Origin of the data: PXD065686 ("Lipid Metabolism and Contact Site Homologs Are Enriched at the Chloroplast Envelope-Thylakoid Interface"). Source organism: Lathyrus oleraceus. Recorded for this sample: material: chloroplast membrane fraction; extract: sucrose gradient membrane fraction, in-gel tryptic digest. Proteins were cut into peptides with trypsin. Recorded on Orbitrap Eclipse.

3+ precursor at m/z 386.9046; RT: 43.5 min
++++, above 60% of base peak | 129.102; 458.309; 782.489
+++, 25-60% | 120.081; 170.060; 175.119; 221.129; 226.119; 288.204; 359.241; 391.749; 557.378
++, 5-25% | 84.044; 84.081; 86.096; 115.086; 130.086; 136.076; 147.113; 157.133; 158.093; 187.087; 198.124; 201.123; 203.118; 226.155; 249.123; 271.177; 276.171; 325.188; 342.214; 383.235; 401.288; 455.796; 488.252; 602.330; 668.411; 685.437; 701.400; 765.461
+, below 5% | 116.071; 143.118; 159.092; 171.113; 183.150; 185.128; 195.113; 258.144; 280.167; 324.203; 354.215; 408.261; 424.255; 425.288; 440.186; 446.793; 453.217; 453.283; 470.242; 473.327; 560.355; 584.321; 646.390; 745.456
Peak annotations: 175.12 [y1]; 288.20 [y2]; 359.24 [y3]; 458.31 [y4]; 557.38 [y5]; 685.44 [y6]; 782.49 [y7]; 391.75 [y7²⁺]; 455.80 [y8²⁺]; 249.12 [b2]; 602.33 [b5]; 701.40 [b6]; 158.09 [y1-NH3]; 271.18 [y2-NH3]; 342.21 [y3-NH3]; 668.41 [y6-NH3]; 765.46 [y7-NH3]; 383.24 [y7-NH3²⁺]; 584.32 [b5-H2O]; 221.13 [a2]; 143.12 [int(VA-CO)]; 157.13 [int(AL-CO)]; 171.11 [int(VA)]; 185.13 [int(AL)]; 198.12 [int(PQ-CO)]; 226.12 [int(PQ)]; 226.16 [int(KP)]; 276.17 [int(FK)]; 325.19 [int(PQV)]; 354.22 [int(KPQ)]; 424.26 [int(PQVV)]; 453.28 [int(KPQV)]; 84.04 [immonium Q-NH3]; 84.08 [immonium K-NH3]; 86.10 [immonium L/I]; 120.08 [immonium F]
Likeliest peptide: TFKPQVVALR [0.99]
PTMs: none; Chemical formula: C54H91N15O13; Cleavages seen: 8 of 9; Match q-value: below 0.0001; From protein: 1-deoxy-D-xylulose-5-phosphate reductoisomerase (KIW84_046107, A0A9D4XM75); Protein positions: 122-131; Organism: Pisum sativum; Residues the ladder does not order: T1-F2